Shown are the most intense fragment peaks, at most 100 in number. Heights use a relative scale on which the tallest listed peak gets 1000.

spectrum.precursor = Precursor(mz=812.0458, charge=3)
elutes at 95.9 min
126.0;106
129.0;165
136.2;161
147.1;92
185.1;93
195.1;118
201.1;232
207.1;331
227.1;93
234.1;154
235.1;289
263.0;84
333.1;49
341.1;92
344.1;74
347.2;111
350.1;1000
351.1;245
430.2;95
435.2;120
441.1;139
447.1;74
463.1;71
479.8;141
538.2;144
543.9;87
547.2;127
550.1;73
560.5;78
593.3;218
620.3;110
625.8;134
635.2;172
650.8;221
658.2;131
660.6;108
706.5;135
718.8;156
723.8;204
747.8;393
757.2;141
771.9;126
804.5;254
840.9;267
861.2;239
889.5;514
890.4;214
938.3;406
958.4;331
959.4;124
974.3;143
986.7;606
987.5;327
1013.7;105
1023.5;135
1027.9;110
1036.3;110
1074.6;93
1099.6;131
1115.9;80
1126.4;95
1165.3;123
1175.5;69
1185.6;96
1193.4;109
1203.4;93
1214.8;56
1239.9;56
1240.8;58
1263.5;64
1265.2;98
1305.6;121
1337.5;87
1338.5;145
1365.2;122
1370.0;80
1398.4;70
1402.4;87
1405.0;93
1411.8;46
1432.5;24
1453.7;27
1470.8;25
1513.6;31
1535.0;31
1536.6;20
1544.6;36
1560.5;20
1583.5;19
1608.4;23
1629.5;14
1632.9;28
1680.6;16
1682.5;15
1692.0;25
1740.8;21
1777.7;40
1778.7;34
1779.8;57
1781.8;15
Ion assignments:
- b3, 350.1
- y17++, 986.7
- y15++, 889.5
- y16++, 938.3
- a2, 207.1
- b2, 235.1
- y14++, 840.9
- b3 isotope, 351.1
- y15+++, 593.3
- b13++, 723.8
- y1-H2O, 129.0
- imm. Y, 136.2
- y2, 234.1
- y16+++, 625.8
- y17+++, 658.2
- y5, 547.2
- a4, 435.2
- y3, 347.2
- y1, 147.1
- y11, 1337.5
- b4, 463.1
- y15, 1777.7
- y15 isotope, 1778.7
- y13, 1583.5
- y14, 1680.6
Peptide call: SFDIPPPPMDPDHDYYSIISK
Confidence: 99%
Other candidates: none
Modifications: none | Elemental formula: C112H160N24O35S | Monoisotopic mass: 2433.1199 Da | Intensity explained: 41% | Bond coverage: 13 of 20 | From protein: Phosphoglycerate mutase (pgam1.L, Q6IRQ8) | Position in protein: 118-138 | Organism: Xenopus laevis | Residues whose order the peaks leave open: S1-F2, M9-D10, P11-H13, D14-Y16, S17-I18

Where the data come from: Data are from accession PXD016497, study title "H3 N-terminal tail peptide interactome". Sample organism: Xenopus laevis. Digestion protease: trypsin. For these measurements the instrument was Orbitrap Fusion and fragmentation was done by HCD. Expect fragment mass errors of up to 0.5 m/z.